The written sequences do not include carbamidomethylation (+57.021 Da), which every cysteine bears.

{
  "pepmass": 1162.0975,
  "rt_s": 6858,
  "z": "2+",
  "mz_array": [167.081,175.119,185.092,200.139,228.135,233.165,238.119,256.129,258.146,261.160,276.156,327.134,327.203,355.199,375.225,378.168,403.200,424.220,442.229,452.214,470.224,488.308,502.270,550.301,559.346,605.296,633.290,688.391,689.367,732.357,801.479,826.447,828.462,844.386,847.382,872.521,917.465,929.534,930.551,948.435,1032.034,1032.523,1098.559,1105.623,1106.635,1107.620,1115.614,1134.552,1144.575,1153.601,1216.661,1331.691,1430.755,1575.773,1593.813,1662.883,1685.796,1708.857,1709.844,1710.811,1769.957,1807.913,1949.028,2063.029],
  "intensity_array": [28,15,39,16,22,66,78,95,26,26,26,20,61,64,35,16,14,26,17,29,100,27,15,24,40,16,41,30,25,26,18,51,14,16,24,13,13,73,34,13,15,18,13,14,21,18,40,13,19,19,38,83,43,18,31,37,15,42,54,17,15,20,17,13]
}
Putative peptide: FIPSAVDYVDTWGALEALVEK
Est. probability: 0.99
Modified residues: none
Molecular formula: C109H163N23O33
Bonds covered: 16 of 20
Ion assignments:
- 470.224: internal PSAVD
- 256.129: internal PSA
- 1331.691: y(12)
- 238.119: internal PSA-H2O
- 929.534: y(9)
- 233.165: a(2)
- 355.199: internal PSAV
- 1430.755: y(13)
- 1708.857: y(15)
- 633.290: internal PSAVDY
- 1115.614: y(10)
- 559.346: y(5)
- 1216.661: y(11)
- 375.225: y(3)
- 1593.813: y(14)
- 688.391: y(6)
- 488.308: y(4)
- 258.146: y(2)-H2O
- 276.156: y(2)
- 261.160: b(2)
- 1807.913: y(16)
- 801.479: y(7)
- 378.168: internal VDY
- 1032.034: y(19)^2+
- 872.521: y(8)
- 2063.029: y(19)

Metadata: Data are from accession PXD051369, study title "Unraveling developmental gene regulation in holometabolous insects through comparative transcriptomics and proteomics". Derived from Bombyx mori. Sample details: material: whole animal; time: egg, freshly laid (white); stage: egg. The digestion used trypsin. Precursors were fragmented using HCD; instrument: Orbitrap Exploris 480.